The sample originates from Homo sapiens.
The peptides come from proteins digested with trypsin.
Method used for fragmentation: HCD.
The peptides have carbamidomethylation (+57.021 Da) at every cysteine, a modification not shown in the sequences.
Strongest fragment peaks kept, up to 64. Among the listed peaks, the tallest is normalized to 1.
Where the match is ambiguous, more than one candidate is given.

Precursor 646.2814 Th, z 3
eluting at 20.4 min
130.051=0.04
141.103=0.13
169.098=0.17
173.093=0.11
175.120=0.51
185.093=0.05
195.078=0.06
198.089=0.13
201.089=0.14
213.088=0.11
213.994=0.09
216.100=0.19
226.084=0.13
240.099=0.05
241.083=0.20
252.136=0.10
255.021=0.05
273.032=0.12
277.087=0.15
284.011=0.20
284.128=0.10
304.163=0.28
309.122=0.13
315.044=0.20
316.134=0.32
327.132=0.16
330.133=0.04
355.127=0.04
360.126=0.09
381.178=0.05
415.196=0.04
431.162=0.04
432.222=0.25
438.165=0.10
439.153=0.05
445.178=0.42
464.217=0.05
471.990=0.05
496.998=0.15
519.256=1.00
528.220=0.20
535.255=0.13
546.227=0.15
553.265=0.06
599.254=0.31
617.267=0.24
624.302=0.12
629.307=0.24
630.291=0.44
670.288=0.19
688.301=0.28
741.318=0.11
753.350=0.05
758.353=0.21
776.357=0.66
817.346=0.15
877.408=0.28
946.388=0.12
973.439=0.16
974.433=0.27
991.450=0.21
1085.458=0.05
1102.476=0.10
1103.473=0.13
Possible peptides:
- PAM[Oxidation]ETAAEENTEQSQER, 0.99
Formula: C75H121N23O35S
Calculated mass: 1935.8116 Da
Share of listed intensity explained: 75%
Species: Homo sapiens
Fragment assignments:
y1	175.120
y2	304.163
y3	432.222
y4	519.256
y6	776.357
y7	877.408
y8	991.450
b2	169.098
b3	316.134
b4	445.178
b5	546.227
b6	617.267
b7	688.301
b8	817.346
b9	946.388
y3-NH3	415.196
y5-H2O	629.307
y5-NH3	630.291
y6-H2O	758.353
y8-H2O	973.439
y9-H2O	1102.476
y9-NH3	1103.473
b3-CH4SO	252.136
b4-CH4SO	381.178
b5-H2O	528.220
b6-CH4SO	553.265
b6-H2O	599.254
b7-CH4SO	624.302
b7-H2O	670.288
b8-CH4SO	753.350
a2	141.103
int. TA	173.093
int. NT-H2O	198.089
int. AE	201.089
int. NT	216.100
int. M[Oxidation]E	277.087
int. AEE	330.133